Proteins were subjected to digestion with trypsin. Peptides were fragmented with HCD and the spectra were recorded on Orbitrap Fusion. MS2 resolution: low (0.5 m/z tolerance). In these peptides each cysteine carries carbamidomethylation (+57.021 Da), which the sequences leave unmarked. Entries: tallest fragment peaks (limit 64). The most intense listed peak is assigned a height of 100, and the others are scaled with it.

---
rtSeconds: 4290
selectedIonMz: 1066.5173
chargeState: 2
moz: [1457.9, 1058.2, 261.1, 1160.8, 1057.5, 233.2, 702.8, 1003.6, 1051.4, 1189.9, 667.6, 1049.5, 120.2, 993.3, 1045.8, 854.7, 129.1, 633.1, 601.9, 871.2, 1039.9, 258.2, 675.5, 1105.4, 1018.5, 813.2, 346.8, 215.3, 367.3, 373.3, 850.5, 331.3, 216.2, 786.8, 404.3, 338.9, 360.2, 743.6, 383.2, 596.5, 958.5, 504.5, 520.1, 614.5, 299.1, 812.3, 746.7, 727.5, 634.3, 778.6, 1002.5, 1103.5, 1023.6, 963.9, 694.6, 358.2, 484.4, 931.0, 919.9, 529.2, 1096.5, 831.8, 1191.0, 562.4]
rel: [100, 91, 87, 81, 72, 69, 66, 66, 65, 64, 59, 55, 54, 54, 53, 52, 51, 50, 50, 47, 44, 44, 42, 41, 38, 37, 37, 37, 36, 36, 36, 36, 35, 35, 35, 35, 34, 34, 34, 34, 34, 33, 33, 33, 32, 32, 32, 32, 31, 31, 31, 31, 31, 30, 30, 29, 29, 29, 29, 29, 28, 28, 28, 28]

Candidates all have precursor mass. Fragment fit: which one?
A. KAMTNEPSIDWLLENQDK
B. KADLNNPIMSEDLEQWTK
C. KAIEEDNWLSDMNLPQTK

Candidate A. Count of matched b and y ions: 11 for A, 4 for B and 3 for C.

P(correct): 99%
What each peak is: 331.3 is b3, 504.5 is y4, 529.2 is b5-NH3, 675.5 is b6, 746.7 is y6, 831.8 is a8, 1002.5 is y17^2, 1045.8 is y8, 1057.5 is precursor-H2O^2, 1160.8 is y9, 1457.9 is y12